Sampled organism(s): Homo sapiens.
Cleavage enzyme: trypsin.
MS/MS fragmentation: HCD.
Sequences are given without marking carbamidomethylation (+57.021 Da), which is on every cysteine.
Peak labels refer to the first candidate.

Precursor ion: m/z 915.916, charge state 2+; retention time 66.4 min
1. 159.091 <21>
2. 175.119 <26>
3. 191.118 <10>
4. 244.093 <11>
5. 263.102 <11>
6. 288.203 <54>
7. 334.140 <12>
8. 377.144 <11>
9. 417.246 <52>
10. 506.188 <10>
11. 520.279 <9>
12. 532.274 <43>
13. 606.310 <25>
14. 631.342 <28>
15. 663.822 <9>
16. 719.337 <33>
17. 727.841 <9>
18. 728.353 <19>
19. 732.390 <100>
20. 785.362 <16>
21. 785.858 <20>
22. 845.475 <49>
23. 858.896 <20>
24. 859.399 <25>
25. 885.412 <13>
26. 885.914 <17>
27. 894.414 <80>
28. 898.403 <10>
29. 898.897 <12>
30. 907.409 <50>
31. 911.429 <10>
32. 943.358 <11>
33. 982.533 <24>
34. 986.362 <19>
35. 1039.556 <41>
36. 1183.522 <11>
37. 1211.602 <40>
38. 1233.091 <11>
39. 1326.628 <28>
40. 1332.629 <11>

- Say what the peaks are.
  175.12: y1 +R
288.20: y2 +L
417.25: y3 +E
532.27: y4 +D
631.34: y5 +V
732.39: y6 +T
845.48: y7 +I
982.53: y8 +H
1039.56: y9 +G
520.28: y9(2+)
1211.60: y11 +GD
606.31: y11(2+)
1326.63: y12 +D
663.82: y12(2+)
727.84: y13(2+) +Q
785.36: y14(2+) +D
858.90: y15(2+) +F
377.14: b3 +(carb)-AFD
986.36: b9
719.34: y13-NH3(2+)
907.41: parent-NH3(2+)
244.09: internal DQ
263.10: internal FD
506.19: internal FDQD
785.86: y14(2+) M+1
859.40: y15(2+) M+1

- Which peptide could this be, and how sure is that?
  (carb)-AFDQDGDGHITVDELR
Probability: 0.99

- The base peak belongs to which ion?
  Assignment for m/z 732.390: y6, i.e. the last 6 residues (TVDELR), charge 1+.